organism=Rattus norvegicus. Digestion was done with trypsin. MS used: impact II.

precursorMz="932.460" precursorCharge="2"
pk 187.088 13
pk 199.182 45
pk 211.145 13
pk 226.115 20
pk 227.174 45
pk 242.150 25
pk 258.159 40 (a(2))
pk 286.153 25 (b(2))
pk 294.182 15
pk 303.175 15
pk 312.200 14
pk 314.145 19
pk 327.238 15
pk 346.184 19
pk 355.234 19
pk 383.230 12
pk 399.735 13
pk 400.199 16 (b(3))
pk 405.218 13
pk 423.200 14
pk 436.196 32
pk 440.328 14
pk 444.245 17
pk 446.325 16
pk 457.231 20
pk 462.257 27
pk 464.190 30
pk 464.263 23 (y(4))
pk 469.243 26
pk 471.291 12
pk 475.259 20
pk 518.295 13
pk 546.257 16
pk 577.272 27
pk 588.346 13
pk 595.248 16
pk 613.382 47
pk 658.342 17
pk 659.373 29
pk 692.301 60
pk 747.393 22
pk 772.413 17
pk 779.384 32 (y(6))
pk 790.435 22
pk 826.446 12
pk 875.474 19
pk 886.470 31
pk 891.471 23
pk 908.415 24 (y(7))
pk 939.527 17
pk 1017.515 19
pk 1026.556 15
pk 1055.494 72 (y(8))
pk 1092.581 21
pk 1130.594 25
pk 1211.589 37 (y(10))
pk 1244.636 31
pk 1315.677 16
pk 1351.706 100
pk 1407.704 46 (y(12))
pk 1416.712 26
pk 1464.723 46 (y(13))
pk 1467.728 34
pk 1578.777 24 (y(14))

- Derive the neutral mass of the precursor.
  1862.905 Da, obtained as 2 × (m/z − 1.00728).

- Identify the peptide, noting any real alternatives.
  VWNGPVGVFEWEAFAR
Confidence in the match: 99%

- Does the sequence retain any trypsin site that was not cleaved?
  None.

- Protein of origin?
  Phosphoglycerate kinase 1 (Pgk1, P16617), residues 335 to 350.

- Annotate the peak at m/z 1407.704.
  The peak at m/z 1407.704 is assigned to y(12), which represents the last 12 residues (PVGVFEWEAFAR), charge 1+.

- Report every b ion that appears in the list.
  b2 and b3.